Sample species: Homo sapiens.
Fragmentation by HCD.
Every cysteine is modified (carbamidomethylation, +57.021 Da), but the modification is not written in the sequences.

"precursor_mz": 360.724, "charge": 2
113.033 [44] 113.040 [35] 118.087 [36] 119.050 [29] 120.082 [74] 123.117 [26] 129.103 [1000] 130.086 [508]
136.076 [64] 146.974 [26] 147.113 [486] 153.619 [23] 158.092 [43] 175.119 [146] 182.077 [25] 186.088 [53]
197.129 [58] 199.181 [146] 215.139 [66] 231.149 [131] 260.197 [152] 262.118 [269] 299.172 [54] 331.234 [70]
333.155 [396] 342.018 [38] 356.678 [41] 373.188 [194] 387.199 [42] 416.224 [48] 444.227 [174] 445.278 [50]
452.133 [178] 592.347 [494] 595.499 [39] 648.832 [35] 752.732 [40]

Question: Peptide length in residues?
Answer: 6 amino acid residues.

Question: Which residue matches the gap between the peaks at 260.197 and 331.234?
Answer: Gap of 71.037 observed, consistent with residue mass 71.037 for alanine (A).

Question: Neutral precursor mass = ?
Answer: From (m/z − 1.00728) × 2 we get 719.433 Da.

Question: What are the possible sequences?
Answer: KFNALK (confident)

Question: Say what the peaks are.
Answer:
120.082 → F immonium
129.103 → y1-H2O+
130.086 → y1-NH3+
147.113 → y1+
158.092 → int. NA-CO
186.088 → int. NA
260.197 → y2+
262.118 → int. FN
299.172 → int. NAL
331.234 → y3+
333.155 → int. FNA
373.188 → b3-NH3+
444.227 → b4-NH3+
445.278 → y4+
592.347 → y5+

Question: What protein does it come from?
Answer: Ankyrin repeat domain-containing protein 20B (ANKRD20A8P, Q5CZ79), residues 670 to 675; it is shared, with other genes numbering 5.